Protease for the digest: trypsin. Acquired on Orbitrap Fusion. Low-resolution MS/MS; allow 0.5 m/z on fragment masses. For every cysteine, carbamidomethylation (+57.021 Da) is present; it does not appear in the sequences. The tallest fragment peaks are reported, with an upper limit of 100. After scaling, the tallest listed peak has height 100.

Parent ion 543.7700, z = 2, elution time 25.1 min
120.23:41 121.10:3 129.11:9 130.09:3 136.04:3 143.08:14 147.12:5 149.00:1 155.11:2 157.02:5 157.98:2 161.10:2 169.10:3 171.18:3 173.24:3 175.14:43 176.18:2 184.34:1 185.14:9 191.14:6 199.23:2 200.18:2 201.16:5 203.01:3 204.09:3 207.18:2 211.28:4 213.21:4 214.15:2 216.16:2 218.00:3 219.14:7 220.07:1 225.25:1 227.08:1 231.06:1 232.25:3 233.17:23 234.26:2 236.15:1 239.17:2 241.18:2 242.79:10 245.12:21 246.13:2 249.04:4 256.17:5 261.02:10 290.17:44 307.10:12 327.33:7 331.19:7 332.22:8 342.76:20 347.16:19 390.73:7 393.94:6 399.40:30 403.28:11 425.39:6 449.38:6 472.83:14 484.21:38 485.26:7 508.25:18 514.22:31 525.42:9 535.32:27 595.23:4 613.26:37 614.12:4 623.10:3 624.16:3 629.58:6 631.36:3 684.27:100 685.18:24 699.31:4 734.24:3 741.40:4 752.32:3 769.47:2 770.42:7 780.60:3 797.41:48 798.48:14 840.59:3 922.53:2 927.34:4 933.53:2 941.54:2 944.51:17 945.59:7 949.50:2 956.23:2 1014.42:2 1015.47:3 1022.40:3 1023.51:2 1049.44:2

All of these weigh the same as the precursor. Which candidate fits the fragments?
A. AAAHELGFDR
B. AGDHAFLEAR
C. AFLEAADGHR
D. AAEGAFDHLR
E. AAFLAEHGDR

Option E.

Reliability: very high, 99%
Fragment assignments:
mz,ion
684.27,y6
797.41,y7
290.17,y2 or b3
175.14,y1
120.23,imm(F)
484.21,y4
613.26,y5
399.40,y7²⁺ or b8²⁺
685.18,y6 M+1
342.76,y6²⁺
347.16,y3
508.25,y9²⁺
944.51,y8
472.83,y8²⁺
798.48,y7 M+1
143.08,b2
307.10,y5²⁺
403.28,b4
945.59,y8 M+1
485.26,y4 M+1
595.23,y5-H2O
614.12,y5 M+1
1015.47,y9